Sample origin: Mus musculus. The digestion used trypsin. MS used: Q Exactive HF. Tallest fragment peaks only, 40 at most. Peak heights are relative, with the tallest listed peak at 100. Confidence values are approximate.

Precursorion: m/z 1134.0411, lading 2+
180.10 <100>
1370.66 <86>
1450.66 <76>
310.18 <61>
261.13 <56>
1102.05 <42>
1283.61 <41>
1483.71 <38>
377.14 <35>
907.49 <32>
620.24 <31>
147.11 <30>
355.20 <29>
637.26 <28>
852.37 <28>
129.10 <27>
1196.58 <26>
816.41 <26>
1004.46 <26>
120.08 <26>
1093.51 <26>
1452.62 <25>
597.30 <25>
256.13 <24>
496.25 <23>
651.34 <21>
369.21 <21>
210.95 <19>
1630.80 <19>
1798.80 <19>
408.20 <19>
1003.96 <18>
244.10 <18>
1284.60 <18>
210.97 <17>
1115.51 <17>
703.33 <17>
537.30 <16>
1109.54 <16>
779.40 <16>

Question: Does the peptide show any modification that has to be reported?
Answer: Yes. Reportable: oxidation on M2.

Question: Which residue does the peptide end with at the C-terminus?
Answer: K, that is, lysine.

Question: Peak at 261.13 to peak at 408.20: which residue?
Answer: Gap 147.07: phenylalanine (F), residue mass 147.07.

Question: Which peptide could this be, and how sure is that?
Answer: LM[+15.9949]FNDFLSSSSDKQNNLYK 0.99

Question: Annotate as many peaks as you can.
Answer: 147.11 is y1+, 310.18 is y2+, 537.30 is y4+, 651.34 is y5+, 779.40 is y6+, 907.49 is y7+, 1109.54 is y9+, 1196.58 is y10+, 1283.61 is y11+, 1370.66 is y12+, 1483.71 is y13+, 1630.80 is y14+, 1003.96 is y17++, 261.13 is b2+, 408.20 is b3+, 637.26 is b5+, 129.10 is y1-H2O+, 620.24 is b5-NH3+, 377.14 is internal FND, 120.08 is imm F, 1004.46 is y17++ isotope
Apparently also in the isolation window: IPSAVGYQPTLATDMGTMQER/2 at m/z 1133.55, with 369.21 is b4+, 852.37 is y7+, 1450.66 is y13+, 1798.80 is y16+